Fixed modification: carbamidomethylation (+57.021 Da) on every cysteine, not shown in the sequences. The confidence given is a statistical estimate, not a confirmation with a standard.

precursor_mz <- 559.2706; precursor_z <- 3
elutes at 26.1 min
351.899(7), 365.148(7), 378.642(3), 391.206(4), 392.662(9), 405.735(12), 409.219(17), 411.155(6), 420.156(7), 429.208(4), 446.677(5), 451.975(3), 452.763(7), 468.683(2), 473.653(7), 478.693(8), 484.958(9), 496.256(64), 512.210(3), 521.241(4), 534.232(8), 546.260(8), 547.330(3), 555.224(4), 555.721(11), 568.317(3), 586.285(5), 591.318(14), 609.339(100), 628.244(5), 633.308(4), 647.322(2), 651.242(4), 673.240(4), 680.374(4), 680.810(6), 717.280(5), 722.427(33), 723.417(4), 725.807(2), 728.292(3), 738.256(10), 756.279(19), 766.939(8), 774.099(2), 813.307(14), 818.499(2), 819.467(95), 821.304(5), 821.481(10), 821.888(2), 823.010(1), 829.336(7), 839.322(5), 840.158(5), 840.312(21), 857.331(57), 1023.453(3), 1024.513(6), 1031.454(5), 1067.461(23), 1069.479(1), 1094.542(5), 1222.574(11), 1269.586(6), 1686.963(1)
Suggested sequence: TSAHDDETPLLSFSR
Reliability: high
Alternative assignments: none
PTMs: none
Share of listed intensity explained: 63%
Stretches of unproven order: T1-D5, D6-E7, F13-R15
What each peak is:
  609.34 y5
  819.47 y7
  496.26 y4
  857.33 b8
  722.43 y6
  1067.46 b10
  756.28 b7
  409.22 y3
  591.32 y5-18
  738.26 b7-18
  534.23 b10^2+
  420.16 b8-18^2+
  829.34 a8
  839.32 b8-18
  391.21 y3-18
  512.21 b5
  378.64 b7^2+
  468.68 b9-18^2+

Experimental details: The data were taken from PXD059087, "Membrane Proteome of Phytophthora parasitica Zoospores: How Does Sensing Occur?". The sample was taken from Phytophthora nicotianae. Recorded for this sample: material: zoospore cell body membrane fraction; time: zoospore stage; medium: V8 liquid medium, then 2% water agar for 7 days, zoospores released in water; extract: membrane-enriched (Mem-PER), SDS-PAGE gel band in-gel tryptic digest. Protein cleavage by trypsin. Spectra were acquired on timsTOF Pro.